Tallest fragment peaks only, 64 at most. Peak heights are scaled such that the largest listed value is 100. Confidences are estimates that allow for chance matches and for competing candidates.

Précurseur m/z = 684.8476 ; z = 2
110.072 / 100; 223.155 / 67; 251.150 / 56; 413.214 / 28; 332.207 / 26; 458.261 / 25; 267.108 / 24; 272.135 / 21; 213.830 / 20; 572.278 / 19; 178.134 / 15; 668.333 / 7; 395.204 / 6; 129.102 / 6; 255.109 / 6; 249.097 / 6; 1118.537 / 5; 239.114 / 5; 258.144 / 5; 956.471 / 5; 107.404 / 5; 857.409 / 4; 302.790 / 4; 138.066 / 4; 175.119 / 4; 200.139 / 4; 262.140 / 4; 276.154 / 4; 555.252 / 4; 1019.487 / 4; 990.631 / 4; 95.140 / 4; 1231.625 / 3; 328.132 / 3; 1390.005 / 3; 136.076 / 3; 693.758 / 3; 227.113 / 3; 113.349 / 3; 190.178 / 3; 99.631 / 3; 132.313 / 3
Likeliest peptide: HLVSQEYVHEK
Confidence: 0.99
Modified residues: none; Formula: C61H93N17O19; Mass error: -2.0 ppm; Share of listed intensity explained: 68%; Bonds covered: 6 of 10; Protein match: Cu(2+) suppressing and bleomycin sensitive protein 1 (CUB1, Q08977); Location: 270-280; Species: Saccharomyces cerevisiae; Measured neutral mass: 1367.681 Da
Annotation:
mz,ion
110.072,imm. H
129.102,y1-H2O
136.076,imm. Y
223.155,a2
239.114,internal-HE-CO
249.097,internal-HE-H2O
251.150,b2
258.144,y2-H2O
267.108,internal-HE
276.154,y2
332.207,b3-H2O
395.204,y3-H2O
413.214,y3
857.409,b7
956.471,b8
1019.487,y8
1118.537,y9
1231.625,y10

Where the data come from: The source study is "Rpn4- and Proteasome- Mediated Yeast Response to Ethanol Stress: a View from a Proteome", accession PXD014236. Origin (species): Saccharomyces cerevisiae. Sample conditions: medium: YPD. Cleaved with trypsin. Instrument for these spectra: Q Exactive HF.